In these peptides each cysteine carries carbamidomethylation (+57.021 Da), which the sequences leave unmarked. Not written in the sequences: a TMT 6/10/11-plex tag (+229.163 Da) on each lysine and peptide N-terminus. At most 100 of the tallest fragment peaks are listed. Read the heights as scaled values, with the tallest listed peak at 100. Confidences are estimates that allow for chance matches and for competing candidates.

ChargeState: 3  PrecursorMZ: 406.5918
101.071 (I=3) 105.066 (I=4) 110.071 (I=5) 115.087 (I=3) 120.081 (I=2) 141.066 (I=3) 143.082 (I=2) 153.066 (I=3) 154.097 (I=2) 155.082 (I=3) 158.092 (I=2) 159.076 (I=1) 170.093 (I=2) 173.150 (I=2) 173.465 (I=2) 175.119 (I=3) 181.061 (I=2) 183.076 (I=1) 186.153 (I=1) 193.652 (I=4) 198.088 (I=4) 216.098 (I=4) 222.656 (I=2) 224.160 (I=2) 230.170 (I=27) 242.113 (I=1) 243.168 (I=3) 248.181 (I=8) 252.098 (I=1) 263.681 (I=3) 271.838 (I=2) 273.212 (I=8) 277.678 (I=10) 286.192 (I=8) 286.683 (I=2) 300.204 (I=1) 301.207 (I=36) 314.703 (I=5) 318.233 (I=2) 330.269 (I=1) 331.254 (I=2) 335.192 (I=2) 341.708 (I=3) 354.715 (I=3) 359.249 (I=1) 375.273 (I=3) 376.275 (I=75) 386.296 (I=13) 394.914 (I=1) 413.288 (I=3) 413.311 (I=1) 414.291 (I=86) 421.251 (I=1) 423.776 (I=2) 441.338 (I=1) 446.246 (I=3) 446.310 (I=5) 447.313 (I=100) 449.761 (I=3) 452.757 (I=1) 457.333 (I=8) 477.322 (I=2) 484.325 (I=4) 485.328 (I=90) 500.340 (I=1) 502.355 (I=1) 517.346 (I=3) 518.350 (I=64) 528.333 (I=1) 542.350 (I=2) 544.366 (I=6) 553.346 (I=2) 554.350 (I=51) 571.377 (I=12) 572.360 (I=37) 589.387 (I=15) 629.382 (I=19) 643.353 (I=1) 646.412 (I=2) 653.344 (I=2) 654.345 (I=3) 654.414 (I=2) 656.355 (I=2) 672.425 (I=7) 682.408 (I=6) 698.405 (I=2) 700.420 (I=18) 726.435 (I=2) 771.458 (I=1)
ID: AIASQAAK (prob. 0.99)
Modified residues: only the fixed ones; Molecular formula: C48[13C]8H98N12[15N]2O15; Error: -0.8 ppm; Organism: Chaetomium thermophilum; Measured neutral mass: 1216.754 Da; Residues whose order the peaks leave open: none
Fragment annotation: 447.313: y2 | 485.328: b3 | 414.291: b2 | 376.275: y1 | 518.350: y3 | 554.350: b4-H2O | 572.360: b4 | 301.207: b1 | 230.170: whole tag | 629.382: y4-NH3 | 700.420: b5 | 386.296: a2 | 273.212: a1 | 457.333: a3 | 672.425: a5 | 544.366: a4 | 682.408: b5-H2O | 216.098: internal-SQ | 198.088: internal-SQ-H2O | 115.087: internal-AA-CO | 141.066: internal-AS-H2O | 101.071: Q immonium | 646.412: y4 | 224.160: y2(2+) | 143.082: internal-AA | 359.249: y1-NH3 | 159.076: internal-AS | 500.340: y3-H2O | 771.458: b6

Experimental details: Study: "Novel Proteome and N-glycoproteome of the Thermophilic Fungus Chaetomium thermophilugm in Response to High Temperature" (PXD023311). The sample under study is from Thermochaetoides thermophila. The sample: strain: CGMCC 3.17990; material: mycelium; medium: CCM medium; time: 3 days growth; temperature: 30, 50 and 55 °C mixed in one TMT set; fraction: 15. The sample was digested using trypsin. Mass spectrometer: Q Exactive Plus. Fragmentation method: HCD.